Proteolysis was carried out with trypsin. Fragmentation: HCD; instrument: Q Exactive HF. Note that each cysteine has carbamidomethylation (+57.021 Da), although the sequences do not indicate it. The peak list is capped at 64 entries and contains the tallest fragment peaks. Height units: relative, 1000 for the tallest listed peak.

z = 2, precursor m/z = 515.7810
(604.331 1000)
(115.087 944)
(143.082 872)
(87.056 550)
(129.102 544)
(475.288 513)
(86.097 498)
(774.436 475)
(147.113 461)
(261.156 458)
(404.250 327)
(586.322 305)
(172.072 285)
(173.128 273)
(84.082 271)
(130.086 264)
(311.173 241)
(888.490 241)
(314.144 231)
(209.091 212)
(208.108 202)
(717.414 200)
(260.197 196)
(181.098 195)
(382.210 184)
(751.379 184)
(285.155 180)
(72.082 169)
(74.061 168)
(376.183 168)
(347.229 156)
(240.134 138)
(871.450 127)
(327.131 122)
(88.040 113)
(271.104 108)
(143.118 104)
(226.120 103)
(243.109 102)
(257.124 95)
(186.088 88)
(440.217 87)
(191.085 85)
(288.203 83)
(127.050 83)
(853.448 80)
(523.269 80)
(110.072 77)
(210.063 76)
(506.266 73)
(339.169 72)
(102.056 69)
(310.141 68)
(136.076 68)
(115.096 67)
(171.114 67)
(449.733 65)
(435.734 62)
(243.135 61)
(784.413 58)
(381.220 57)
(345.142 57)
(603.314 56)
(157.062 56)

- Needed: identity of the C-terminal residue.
  K, that is, lysine.

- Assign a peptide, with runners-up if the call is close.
  AANGIEAGSIK
Assignment confidence: secure

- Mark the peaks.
  84.08 = immonium K-NH3; 86.10 = immonium L/I; 87.06 = immonium N; 102.06 = immonium E; 115.09 = a2; 129.10 = y1-H2O; 130.09 = y1-NH3; 143.08 = b2; 143.12 = int GI-CO; 147.11 = y1; 171.11 = int GI; 172.07 = int NG; 186.09 = int AN; 243.11 = int ANG; 243.14 = int IE; 257.12 = b3; 260.20 = y2; 285.16 = int NGI; 314.14 = b4; 345.14 = int EAGS; 347.23 = y3; 404.25 = y4; 435.73 = y9-H2O++; 475.29 = y5; 586.32 = y6-H2O; 604.33 = y6; 717.41 = y7; 774.44 = y8; 871.45 = y9-NH3

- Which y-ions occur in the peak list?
  y1, y2, y3, y4, y5, y6, y7 and y8.